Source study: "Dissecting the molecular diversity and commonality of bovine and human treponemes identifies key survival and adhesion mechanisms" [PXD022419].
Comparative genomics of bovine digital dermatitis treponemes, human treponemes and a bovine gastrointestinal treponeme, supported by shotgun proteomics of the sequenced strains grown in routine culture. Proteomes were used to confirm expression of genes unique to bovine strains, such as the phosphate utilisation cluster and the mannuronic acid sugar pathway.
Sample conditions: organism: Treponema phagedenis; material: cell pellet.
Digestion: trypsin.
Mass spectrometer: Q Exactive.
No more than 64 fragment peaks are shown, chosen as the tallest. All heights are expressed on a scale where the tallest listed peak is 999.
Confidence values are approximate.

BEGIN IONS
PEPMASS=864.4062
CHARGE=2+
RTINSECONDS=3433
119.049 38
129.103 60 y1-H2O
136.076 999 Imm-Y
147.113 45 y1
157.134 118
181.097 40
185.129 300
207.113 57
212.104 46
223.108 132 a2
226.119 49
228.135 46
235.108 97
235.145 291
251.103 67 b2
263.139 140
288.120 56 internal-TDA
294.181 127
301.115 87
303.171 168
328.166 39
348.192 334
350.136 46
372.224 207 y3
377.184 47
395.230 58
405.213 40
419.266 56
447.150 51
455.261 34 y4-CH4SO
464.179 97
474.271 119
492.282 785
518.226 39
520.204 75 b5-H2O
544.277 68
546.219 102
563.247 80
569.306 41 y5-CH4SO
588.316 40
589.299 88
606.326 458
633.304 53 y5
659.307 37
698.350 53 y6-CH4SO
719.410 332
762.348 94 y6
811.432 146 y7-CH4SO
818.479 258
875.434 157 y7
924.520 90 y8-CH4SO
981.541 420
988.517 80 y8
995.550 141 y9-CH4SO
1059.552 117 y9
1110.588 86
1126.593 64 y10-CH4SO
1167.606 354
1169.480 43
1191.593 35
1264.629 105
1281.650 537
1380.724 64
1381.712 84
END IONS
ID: SYTDAMAILENM[Oxidation]PQK (almost certain)
Modified residues: oxidation on M12 | Formula: C73H118N18O26S2 | Monoisotopic mass: 1726.7906 Da | Error: +4.2 ppm | Cleavages seen: 8 of 14 | Measured neutral mass: 1726.798 Da
Likely interfering peptide: IAYVNGEYVINPTFK [z=2] - 185.129 -> b2, 294.181 -> y2, 348.192 -> b3, 395.230 -> y3, 492.282 -> y4, 606.326 -> y5, 719.410 -> y6, 818.479 -> y7, 981.541 -> y8, 1110.588 -> y9, 1167.606 -> y10, 1281.650 -> y11, 1380.724 -> y12